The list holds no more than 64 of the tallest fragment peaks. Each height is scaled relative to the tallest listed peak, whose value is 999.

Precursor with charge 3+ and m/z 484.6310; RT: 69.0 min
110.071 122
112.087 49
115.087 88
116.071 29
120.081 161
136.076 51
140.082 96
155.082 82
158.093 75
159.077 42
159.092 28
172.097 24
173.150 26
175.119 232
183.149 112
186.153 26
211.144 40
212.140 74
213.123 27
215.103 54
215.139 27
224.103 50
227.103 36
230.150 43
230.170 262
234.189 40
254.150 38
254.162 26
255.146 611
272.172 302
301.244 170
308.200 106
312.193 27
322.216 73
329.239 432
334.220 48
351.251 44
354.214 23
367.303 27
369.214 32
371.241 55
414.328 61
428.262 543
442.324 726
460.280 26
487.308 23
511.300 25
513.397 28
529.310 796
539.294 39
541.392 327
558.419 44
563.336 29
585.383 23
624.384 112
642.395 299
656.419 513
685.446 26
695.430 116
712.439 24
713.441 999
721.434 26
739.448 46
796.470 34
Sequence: [TMT6plex]-VLVDGPLTGVPR (firm)
Calculated mass: 1450.8711 Da
Precursor mass error: +0.1 ppm
Share of listed intensity explained: 84%
Measured neutral mass: 1450.871 Da
Assignments:
- y1 +R, 175.119
- y2 +P, 272.172
- y3 +V, 371.241
- y4 +G, 428.262
- y5 +T, 529.310
- y6 +L, 642.395
- y7 +P, 739.448
- y8 +G, 796.470
- b1 +[TMT6plex]-V, 329.239
- b2 +L, 442.324
- b3 +V, 541.392
- b4 +D, 656.419
- b5 +G, 713.441
- y1-NH3, 158.093
- y2-H2O, 254.162
- y2-NH3, 255.146
- y3-NH3, 354.214
- y5-H2O, 511.300
- y6-H2O, 624.384
- y7-H2O, 721.434
- b5-H2O, 695.430
- a1, 301.244
- a2, 414.328
- a3, 513.397
- a5, 685.446
- int. GP, 155.082
- int. TG, 159.077
- int. PL-CO, 183.149
- int. PL, 211.144
- int. VD, 215.103
- int. LT, 215.139
- int. GVP, 254.150
- int. PLT, 312.193
- int. GPLT, 369.214
- imm(R-NH3), 112.087
- tag ion, 230.170

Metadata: Taxon: Drosophila melanogaster. Sample details: extract: iPOND streptavidin pull-down of EdU-labelled nascent chromatin; multiplexed conditions: EdU pulse and thymidine chase replicates. The peptides result from digestion with trypsin. Fragmentation type: HCD.